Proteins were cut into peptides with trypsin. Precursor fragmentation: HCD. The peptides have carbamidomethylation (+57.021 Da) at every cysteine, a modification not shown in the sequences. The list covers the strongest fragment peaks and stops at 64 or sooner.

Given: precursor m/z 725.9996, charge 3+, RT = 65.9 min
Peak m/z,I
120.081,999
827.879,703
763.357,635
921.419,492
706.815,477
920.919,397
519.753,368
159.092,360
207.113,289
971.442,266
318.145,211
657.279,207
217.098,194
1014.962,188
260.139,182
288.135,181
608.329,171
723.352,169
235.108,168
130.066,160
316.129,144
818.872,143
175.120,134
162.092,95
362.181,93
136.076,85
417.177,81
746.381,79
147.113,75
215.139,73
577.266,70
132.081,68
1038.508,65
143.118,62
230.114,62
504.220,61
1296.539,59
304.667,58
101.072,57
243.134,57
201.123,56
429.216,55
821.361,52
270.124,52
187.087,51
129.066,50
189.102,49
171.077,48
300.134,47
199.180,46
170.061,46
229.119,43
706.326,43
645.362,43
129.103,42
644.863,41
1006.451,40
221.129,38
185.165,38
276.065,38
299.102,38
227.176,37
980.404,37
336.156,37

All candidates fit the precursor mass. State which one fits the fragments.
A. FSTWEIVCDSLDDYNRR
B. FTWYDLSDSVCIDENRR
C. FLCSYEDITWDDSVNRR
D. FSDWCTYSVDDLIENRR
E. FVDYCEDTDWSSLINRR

Chosen: A (FSTWEIVCDSLDDYNRR). Ion matches (b and y): 17 for A, 2 for B, 3 for C, 4 for D and 2 for E.

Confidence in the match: very high, 99%
Matched peaks: 175.120 y(1) | 608.329 y(4) | 304.667 y(4)^2 | 723.352 y(5) | 362.181 y(5)^2 | 1038.508 y(8) | 519.753 y(8)^2 | 577.266 y(9)^2 | 657.279 y(10)^2 | 706.815 y(11)^2 | 763.357 y(12)^2 | 827.879 y(13)^2 | 920.919 y(14)^2 | 971.442 y(15)^2 | 1014.962 y(16)^2 | 235.108 b(2) | 336.156 b(3) | 706.326 y(5)-NH3 | 821.361 y(6)-NH3 | 1296.539 y(10)-NH3 | 818.872 y(13)-H2O^2 | 1006.451 y(16)-NH3^2 | 217.098 b(2)-H2O | 318.145 b(3)-H2O | 504.220 b(4)-H2O | 207.113 a(2) | 201.123 internal SL | 215.139 internal EI-CO | 229.119 internal LD | 243.134 internal EI | 260.139 internal TW-CO | 270.124 internal TW-H2O | 276.065 internal CD | 288.135 internal TW | 316.129 internal WE | 417.177 internal TWE | 429.216 internal WEI | 120.081 F immonium | 136.076 Y immonium | 159.092 W immonium | 921.419 y(14)^2 13C